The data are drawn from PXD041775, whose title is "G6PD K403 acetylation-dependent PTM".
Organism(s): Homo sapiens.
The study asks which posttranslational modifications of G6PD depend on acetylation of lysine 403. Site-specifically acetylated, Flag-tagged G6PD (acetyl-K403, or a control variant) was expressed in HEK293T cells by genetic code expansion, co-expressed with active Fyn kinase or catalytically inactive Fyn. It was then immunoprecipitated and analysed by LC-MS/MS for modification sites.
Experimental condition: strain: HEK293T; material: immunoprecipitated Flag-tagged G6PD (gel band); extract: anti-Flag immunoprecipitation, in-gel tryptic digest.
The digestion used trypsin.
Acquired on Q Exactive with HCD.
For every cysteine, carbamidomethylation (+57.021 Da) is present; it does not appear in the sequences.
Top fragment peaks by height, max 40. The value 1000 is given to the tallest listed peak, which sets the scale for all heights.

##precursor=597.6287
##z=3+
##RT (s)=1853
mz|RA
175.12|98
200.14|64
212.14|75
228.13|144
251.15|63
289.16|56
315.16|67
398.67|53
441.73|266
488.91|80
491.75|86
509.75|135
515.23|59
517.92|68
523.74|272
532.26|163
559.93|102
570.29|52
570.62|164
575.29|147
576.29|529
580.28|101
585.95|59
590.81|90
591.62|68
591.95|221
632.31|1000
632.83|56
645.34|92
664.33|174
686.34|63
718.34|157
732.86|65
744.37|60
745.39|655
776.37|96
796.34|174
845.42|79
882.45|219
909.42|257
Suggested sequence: LNS(fo)HMNALHLGSQANR
Conf.: 60%
Next best: (fo)-LNSHMNALHLGSQANR, probability 20%
Explained peaks, assuming the first:
mz,ion
632.31,y6+
745.39,y7+
523.74,b9++
441.73,y8++
909.42,b8+
591.95,precursor-NH3+++
882.45,y8+
796.34,b7+
575.29,y5+
228.13,b2+
559.93,y15+++
580.28,b10++
175.12,y1+
590.81,y11++
591.62,precursor-H2O+++
315.16,a3+
200.14,a2+
251.15,int LH
515.23,b9-NH3++
289.16,y2+
398.67,b7++